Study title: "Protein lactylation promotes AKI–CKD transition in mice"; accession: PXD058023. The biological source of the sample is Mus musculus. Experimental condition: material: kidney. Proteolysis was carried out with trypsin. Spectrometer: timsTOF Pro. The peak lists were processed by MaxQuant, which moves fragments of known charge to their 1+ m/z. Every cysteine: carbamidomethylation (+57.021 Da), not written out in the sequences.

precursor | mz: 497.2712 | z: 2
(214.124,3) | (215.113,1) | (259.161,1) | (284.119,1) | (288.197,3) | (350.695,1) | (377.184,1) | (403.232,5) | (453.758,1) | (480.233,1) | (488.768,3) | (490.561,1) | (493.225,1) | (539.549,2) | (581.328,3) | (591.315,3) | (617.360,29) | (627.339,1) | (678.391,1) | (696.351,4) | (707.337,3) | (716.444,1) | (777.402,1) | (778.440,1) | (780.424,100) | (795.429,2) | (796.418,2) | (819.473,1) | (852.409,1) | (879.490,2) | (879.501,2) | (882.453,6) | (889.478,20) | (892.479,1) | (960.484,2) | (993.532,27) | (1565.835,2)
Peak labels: 288.197 -> y2+ +LR | 403.232 -> y3+ +D | 617.360 -> y4+ +K[+86.0368] | 780.424 -> y5+ +Y | 879.490 -> y6+ +V | 377.184 -> b3+ +NVY | 591.315 -> b4+ +K[+86.0368] | 993.532 -> precursor+ | 493.225 -> YK[+86.0368]D internal
Sequences that fit:
* NVYK[+86.0368]DLR, probability 90%
Formula: C44H72N12O14; Calculated monoisotopic mass: 992.5291 Da; Mass error: -1.3 ppm; Matched intensity: 71%; Cleavages seen: 5 of 6; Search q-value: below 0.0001; From protein: Dynamin-2 (Dnm2, P39054); Location: 595-601; Species: Mus musculus